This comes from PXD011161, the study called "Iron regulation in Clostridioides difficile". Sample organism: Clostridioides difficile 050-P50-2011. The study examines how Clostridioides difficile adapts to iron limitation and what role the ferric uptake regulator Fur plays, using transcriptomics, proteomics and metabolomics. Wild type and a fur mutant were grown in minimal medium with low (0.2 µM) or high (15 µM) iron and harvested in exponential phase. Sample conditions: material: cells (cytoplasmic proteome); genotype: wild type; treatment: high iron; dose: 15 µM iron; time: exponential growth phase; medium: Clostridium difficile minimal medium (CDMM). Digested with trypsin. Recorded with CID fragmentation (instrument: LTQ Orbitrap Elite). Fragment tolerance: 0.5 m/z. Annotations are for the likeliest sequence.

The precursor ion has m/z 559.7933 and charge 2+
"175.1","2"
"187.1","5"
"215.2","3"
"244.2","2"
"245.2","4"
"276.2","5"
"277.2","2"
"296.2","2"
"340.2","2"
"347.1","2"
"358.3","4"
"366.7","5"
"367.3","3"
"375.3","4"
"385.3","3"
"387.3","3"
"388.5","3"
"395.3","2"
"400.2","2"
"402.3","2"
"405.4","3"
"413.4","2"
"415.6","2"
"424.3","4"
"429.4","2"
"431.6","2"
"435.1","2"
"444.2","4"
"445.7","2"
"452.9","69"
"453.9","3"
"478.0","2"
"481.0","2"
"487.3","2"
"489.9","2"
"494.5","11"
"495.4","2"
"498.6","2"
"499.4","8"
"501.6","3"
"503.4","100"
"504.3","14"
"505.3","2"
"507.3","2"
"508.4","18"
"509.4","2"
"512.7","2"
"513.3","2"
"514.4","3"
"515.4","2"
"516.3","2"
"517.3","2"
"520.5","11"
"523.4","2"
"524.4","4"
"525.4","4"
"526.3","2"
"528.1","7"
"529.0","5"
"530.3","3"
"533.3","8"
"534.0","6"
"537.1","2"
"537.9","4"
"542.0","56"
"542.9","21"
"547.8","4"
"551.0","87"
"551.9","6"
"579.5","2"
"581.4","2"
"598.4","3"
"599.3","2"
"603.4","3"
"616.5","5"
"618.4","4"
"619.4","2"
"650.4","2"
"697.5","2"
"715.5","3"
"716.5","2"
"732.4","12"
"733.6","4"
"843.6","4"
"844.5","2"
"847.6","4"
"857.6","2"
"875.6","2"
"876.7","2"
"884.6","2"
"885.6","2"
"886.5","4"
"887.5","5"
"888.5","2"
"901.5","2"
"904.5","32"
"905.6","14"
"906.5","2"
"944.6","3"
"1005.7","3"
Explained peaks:
276.2 → y2 +TR
375.3 → y3 +V
503.4 → y4 +K
618.4 → y5 +D
732.4 → y6 +N
847.6 → y7 +D
904.5 → y8 +G
452.9 → y8++
1005.7 → y9 +T
215.2 → b2 +LT
387.3 → b4 +GD
616.5 → b6 +ND
843.6 → b8 +KV
944.6 → b9 +T
715.5 → y6-NH3
886.5 → y8-H2O
887.5 → y8-NH3
494.5 → y9-H2O++
598.4 → b6-H2O
187.1 → a2
551.0 → prec-H2O++
504.3 → y4 isotope
619.4 → y5 isotope
716.5 → y6-NH3 isotope
733.6 → y6 isotope
844.5 → b8 isotope
888.5 → y8-NH3 isotope
905.6 → y8 isotope
Call: LTGDNDKVTR
How sure: confident, 99%
Calculated mass: 1117.5728 Da; Precursor error: -0.6 ppm; Share of listed intensity explained: 58%; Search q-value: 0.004